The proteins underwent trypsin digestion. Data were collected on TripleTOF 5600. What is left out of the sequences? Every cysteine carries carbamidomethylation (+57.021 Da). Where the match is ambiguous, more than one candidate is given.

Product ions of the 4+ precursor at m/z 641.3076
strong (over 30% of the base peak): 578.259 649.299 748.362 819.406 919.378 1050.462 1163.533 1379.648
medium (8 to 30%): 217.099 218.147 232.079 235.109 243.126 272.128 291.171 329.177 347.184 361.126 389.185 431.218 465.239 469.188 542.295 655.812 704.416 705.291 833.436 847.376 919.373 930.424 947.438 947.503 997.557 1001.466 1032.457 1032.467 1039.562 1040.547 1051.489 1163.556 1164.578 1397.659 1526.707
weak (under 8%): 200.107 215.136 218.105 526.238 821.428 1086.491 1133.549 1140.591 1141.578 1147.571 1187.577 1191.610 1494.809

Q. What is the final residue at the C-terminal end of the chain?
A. K, that is, lysine.

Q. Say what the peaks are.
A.
217.099  int FS-H2O
218.147  y2
235.109  int FS
329.177  y3-H2O
431.218  b4
469.188  b8++
578.259  y5
649.299  y6
655.812  b11++
705.291  b6
748.362  y7
819.406  y8
919.373  b8-H2O
930.424  y9-NH3
1001.466  y10-NH3
1032.457  b9-H2O
1050.462  b9
1147.571  y11-H2O
1163.556  b10
1379.648  b12-H2O
1397.659  b12
1526.707  b13-H2O

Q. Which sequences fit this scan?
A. HGVHCNMTLLFSFAQAVACAEAK
Conf.: near certain

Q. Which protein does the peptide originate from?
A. Transaldolase (A0A8C7R2N5), residues 253 to 275 (shared; other genes: 6).

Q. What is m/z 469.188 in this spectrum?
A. The signal at m/z 469.188 is annotated b8++: the first 8 residues (HGVHCNMT), charge 2+.

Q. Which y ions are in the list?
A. y2, y5, y6, y7 and y8.

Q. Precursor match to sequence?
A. A theoretical m/z of 641.3067 puts the error at +1.4 ppm.